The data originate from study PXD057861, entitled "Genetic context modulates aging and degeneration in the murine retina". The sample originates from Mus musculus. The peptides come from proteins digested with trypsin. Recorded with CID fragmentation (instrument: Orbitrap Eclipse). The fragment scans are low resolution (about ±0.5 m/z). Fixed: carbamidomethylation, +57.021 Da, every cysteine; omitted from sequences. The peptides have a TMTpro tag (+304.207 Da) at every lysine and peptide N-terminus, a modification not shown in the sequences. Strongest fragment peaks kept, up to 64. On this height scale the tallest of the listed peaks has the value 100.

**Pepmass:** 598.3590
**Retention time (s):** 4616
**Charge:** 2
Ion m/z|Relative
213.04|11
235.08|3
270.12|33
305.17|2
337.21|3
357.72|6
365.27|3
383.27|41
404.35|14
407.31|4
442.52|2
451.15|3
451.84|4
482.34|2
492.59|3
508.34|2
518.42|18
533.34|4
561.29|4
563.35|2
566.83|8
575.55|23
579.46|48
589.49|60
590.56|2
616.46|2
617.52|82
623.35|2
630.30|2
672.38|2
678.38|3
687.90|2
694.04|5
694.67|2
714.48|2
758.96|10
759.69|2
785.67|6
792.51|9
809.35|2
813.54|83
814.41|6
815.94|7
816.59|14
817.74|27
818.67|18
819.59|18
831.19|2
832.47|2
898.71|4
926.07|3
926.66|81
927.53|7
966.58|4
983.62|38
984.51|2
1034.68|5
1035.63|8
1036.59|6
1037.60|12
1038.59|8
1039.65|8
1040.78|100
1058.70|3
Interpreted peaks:
617.52 → b(3)
579.46 → y(5)
518.42 → b(2)
404.35 → b(1)
792.51 → y(7)
678.38 → y(6)
508.34 → y(4)
Match: VNVAGIYR, high
Elemental formula: C48[13C]7H91N13[15N]2O14 | Theoretical neutral mass: 1194.7045 Da | Mass error: -0.9 ppm | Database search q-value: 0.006 | Protein: DNA replication licensing factor MCM4 (Mcm4, Q9D077) | Location: 387-394 | Neutral mass: 1194.703 Da